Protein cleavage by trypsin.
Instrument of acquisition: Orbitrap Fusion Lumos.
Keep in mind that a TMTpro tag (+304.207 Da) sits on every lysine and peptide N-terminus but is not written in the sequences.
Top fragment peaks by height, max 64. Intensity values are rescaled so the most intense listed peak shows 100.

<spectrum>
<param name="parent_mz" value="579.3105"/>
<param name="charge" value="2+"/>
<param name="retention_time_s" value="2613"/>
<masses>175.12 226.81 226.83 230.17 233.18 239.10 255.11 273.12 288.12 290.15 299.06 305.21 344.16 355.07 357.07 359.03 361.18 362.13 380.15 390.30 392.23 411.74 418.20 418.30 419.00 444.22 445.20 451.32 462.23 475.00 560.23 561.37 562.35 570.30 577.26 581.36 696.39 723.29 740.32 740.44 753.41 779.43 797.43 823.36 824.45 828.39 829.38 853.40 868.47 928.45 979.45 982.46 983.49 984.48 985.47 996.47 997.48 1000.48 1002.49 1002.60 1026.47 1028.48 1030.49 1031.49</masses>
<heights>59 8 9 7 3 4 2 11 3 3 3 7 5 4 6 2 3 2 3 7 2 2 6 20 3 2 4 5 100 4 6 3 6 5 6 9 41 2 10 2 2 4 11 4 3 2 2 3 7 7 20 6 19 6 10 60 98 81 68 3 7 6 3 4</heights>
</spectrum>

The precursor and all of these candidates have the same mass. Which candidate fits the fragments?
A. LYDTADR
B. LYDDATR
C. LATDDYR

LYDTADR, listed as A.

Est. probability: 99%
Ion assignments: 175.12: y1+ +R; 290.15: y2+ +D; 361.18: y3+ +A; 462.23: y4+ +T; 577.26: y5+ +D; 740.32: y6+ +Y; 418.30: b1+ +L; 581.36: b2+ +Y; 696.39: b3+ +D; 797.43: b4+ +T; 868.47: b5+ +A; 983.49: b6+ +D; 273.12: y2-NH3+; 344.16: y3-NH3+; 444.22: y4-H2O+; 445.20: y4-NH3+; 560.23: y5-NH3+; 723.29: y6-NH3+; 779.43: b4-H2O+; 390.30: a1+; 570.30: parent-H2O++; 288.12: int(DTA); 362.13: int(YDT-H2O); 380.15: int(YDT); 305.21: cleaved tag